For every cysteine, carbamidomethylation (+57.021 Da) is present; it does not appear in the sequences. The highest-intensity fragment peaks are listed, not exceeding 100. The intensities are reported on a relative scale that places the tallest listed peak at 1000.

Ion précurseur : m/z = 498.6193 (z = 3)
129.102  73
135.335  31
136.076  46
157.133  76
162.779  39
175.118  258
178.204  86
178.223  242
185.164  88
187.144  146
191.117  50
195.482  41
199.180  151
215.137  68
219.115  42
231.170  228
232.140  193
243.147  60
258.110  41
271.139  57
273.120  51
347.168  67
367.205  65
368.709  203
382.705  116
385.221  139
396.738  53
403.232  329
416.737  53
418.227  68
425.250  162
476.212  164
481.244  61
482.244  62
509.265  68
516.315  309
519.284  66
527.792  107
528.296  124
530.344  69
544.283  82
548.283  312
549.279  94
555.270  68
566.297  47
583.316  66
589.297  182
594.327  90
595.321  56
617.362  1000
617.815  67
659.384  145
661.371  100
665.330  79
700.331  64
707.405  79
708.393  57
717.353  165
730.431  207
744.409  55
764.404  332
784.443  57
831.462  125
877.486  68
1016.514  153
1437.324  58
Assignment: LK[+114.0429]HGDVITIIDR (0.99)
Chemical formula: C65H112N20O20
Monoisotopic mass: 1492.8362 Da
Error: -0.1 ppm
Matched intensity: 35%
Protein: Proliferation marker protein Ki-67 (MKI67, P46013)
Organism: Homo sapiens
Precursor neutral mass: 1492.836 Da
Residues the ladder does not order: L1-D5, I10-D11
Peak identities: y1 175.118; y2-NH3 273.120; b6^2 382.705; y3-H2O 385.221; y3 403.232; y4 516.315; y5 617.362; b5 665.330; y6 730.431; b6 764.404; b7 877.486

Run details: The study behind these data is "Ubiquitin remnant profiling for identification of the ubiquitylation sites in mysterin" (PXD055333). Organism(s): Homo sapiens. The study maps ubiquitylation sites in the ubiquitin ligase mysterin by ubiquitin remnant (K-ε-GG) profiling. HEK293T cells transiently expressed FLAG-tagged wild-type mysterin or its RING finger, RZ finger, ATPase, or combined mutants, or an empty mock control, each in duplicate. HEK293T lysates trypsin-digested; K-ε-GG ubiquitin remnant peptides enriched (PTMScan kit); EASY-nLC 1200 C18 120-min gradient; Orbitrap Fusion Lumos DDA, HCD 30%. Sample conditions: strain: HEK293T; material: cells; extract: K-ε-GG ubiquitin remnant peptide enrichment. The proteins had been digested by trypsin. Instrument: Orbitrap Fusion Lumos (fragmentation by HCD).